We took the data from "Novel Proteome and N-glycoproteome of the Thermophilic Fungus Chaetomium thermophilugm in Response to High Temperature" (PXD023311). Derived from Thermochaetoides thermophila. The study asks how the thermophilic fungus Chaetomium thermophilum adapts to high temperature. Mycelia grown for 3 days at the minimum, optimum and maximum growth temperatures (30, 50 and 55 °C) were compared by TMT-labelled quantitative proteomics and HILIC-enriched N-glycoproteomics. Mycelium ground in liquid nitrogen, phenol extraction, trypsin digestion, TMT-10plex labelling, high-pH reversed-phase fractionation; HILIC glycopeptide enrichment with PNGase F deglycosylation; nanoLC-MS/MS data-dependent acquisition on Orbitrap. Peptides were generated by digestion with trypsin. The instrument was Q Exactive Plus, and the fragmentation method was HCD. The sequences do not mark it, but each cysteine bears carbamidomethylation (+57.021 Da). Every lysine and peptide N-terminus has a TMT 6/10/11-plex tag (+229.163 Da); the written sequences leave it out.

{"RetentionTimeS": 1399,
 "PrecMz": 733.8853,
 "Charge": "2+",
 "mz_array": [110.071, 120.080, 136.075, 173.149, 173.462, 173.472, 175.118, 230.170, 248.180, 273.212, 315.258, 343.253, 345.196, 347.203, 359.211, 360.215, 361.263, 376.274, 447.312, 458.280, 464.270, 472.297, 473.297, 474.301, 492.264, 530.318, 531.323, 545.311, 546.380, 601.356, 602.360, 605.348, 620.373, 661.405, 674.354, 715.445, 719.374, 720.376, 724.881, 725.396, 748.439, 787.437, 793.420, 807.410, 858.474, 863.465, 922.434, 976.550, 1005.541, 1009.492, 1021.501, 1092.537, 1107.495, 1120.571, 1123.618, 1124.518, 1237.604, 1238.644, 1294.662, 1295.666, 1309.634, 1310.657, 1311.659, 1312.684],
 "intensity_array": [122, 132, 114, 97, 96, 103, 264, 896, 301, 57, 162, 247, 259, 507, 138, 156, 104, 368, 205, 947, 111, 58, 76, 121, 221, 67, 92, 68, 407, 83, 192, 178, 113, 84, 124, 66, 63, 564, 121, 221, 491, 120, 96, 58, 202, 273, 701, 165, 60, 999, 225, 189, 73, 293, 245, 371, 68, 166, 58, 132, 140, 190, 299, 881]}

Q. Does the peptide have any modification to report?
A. No, there is none to report.

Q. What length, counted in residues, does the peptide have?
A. 11 residues in total.

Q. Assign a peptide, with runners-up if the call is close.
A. IDSELAFDTAR (confidence 99%)

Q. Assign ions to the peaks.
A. 120.080 [immonium F], 175.118 [y1], 230.170 [intact tag], 315.258 [a1], 343.253 [b1], 347.203 [y3], 458.280 [b2], 545.311 [b3], 674.354 [b4], 724.881 [p-H2O^2+], 787.437 [b5], 793.420 [y7], 858.474 [b6], 1005.541 [b7], 1009.492 [y9], 1107.495 [y10-NH3], 1120.571 [b8], 1124.518 [y10]
Likely interfering peptide: DFLDSDVAK (2+), giving 376.274 [y1], 447.312 [y2], 492.264 [b2], 546.380 [y3], 605.348 [b3], 661.405 [y4], 720.376 [b4], 748.439 [y5], 807.410 [b5], 863.465 [y6], 922.434 [b6], 976.550 [y7], 1021.501 [b7], 1092.537 [b8], 1123.618 [y8]